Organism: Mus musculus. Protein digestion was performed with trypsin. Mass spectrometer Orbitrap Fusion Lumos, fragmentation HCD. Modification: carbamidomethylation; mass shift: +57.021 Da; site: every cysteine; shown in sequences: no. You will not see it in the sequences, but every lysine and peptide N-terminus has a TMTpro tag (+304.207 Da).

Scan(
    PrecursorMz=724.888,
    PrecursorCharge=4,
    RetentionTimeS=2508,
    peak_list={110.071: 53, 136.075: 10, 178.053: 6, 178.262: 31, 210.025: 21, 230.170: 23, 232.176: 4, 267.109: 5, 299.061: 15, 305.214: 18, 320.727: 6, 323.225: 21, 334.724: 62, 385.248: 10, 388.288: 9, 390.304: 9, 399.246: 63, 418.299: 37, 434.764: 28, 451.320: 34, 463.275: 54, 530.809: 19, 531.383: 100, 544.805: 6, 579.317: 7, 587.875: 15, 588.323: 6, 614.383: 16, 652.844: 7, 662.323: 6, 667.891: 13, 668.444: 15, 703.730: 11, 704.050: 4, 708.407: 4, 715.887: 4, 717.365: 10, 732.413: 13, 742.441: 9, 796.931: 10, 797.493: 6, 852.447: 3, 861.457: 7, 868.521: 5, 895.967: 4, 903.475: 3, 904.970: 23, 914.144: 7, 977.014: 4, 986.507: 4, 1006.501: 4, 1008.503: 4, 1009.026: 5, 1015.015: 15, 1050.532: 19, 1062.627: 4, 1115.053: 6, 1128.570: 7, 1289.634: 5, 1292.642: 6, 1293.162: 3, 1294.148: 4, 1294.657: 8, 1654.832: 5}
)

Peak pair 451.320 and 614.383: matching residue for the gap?
With a residue mass of 163.063, tyrosine (Y) matches the gap of 163.063.

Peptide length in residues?
The peptide is 16 residues long.

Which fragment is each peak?
110.07 (imm(H)), 136.08 (imm(Y)), 267.11 (HE internal), 305.21 (cleaved tag), 334.72 (b3++), 390.30 (a1), 399.25 (b4++), 418.30 (b1), 434.76 (b5++), 451.32 (y1), 463.28 (b6++), 531.38 (b2), 544.81 (b7++), 579.32 (b8-H2O++), 587.88 (y4++), 588.32 (b8++), 614.38 (y2), 652.84 (b9++), 667.89 (y5++), 668.44 (b3), 717.37 (b10++), 732.41 (y6++), 742.44 (y3), 796.93 (y7++), 852.45 (y8-H2O++), 861.46 (y8++), 868.52 (b5), 895.97 (y9-H2O++), 904.97 (y9++), 986.51 (y10++), 1006.50 (y11-NH3++), 1015.02 (y11++), 1050.53 (y12++), 1115.05 (y13++)

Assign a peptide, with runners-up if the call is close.
IIHEAGYSEEECKQYK
Reliability: 0.99

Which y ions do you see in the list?
y1, y2, y3, y4, y5, y6, y7, y8, y9, y10, y11, y12 and y13.

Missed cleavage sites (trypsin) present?
Yes, 1: after K13.

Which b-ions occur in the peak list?
b1, b2, b3, b4, b5, b6, b7, b8, b9 and b10.

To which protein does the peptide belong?
Guanine nucleotide-binding protein G(i) subunit alpha-1 (Gnai1, B2RSH2), residues 55 to 70.